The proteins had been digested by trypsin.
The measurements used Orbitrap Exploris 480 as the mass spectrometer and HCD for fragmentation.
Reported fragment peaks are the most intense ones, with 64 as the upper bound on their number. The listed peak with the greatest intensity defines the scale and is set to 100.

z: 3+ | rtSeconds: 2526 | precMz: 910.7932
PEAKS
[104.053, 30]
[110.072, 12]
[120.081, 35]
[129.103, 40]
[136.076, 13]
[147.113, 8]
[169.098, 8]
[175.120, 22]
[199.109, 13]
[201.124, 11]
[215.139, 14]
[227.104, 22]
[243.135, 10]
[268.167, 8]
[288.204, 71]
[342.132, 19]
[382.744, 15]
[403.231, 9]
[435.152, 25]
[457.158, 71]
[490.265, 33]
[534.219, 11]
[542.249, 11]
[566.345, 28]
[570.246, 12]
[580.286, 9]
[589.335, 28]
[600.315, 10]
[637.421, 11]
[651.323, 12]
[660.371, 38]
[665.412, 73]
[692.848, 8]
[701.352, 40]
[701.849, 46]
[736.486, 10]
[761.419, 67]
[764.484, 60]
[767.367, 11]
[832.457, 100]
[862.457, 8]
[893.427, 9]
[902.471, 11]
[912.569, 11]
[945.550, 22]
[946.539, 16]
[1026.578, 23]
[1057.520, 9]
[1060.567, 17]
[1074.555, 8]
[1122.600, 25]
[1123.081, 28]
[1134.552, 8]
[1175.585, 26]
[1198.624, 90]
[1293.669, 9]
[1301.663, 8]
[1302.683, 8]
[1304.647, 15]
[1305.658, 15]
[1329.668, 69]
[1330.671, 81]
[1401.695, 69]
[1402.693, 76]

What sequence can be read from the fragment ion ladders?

Precursor at m/z 910.7932 and 3+, hence neutral mass 2729.358 Da.

Starting from water plus a proton (19.018), the y series reads from the C-terminus:
y1 175.120: +156.102 = R
y2 288.204: +113.084 = L/I
y3 403.231: +115.027 = D
y4 490.265: +87.034 = S
y5 589.335: +99.070 = V
y6 660.371: +71.036 = A
y7 761.419: +101.048 = T
y8 832.457: +71.038 = A
y9 945.550: +113.093 = L/I
y10 1060.567: +115.017 = D
y11 1175.585: +115.018 = D
y12 1304.647: +129.062 = E
y13 1401.695: +97.048 = P
The gap from the last y ion to the whole peptide (MH+) is 1328.67, which corresponds to an unassigned stretch

b ladder, read from the N-terminal end, beginning with a proton (1.007):
b? 566.345: +565.338 = an unassigned stretch
b? 665.412: +99.067 = V
b? 764.484: +99.072 = V
b? 1026.578: +262.094 = maybe D + F, or M + M; order not shown
b? 1198.624: +172.046 = maybe D + G; order not shown
b? 1329.668: +131.044 = M

What the steps support is [gap 565.338]VV[gap 262.094][gap 172.046]MPEDDLATAVSDLR; they leave the rest open. Leu and Ile weigh the same, so both are written L.

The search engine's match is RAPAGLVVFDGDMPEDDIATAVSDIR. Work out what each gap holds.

565.338 Da is RAPAGL, whose residues add up to 565.334.
262.094 Da is FD, whose residues add up to 262.095.
172.046 Da is GD, whose residues add up to 172.048.
Its calculated mass is 2729.333 Da, and the precursor gives 2729.358.

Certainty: near certain, 99%
Peak labels:
- y1, 175.12
- y2, 288.20
- y3, 403.23
- y4, 490.27
- y5, 589.34
- y6, 660.37
- y7, 761.42
- y8, 832.46
- y9, 945.55
- y10, 1060.57
- y11, 1175.59
- y12, 1304.65
- y13, 1401.70
- y13^2, 701.35
- b6, 566.35
- b7, 665.41
- b8, 764.48
- b8^2, 382.74
- b10, 1026.58
- b12, 1198.62
- b13, 1329.67
- a7, 637.42
- a8, 736.49
- int AP, 169.10
- int PE-CO, 199.11
- int PE, 227.10
- int PED, 342.13
- int FDGD, 435.15
- int PEDD, 457.16
- int PEDDI, 570.25
- M immonium, 104.05
- F immonium, 120.08
- y13^2 iso1, 701.85
- y12 iso1, 1305.66
- b13 iso1, 1330.67
- y13 iso1, 1402.69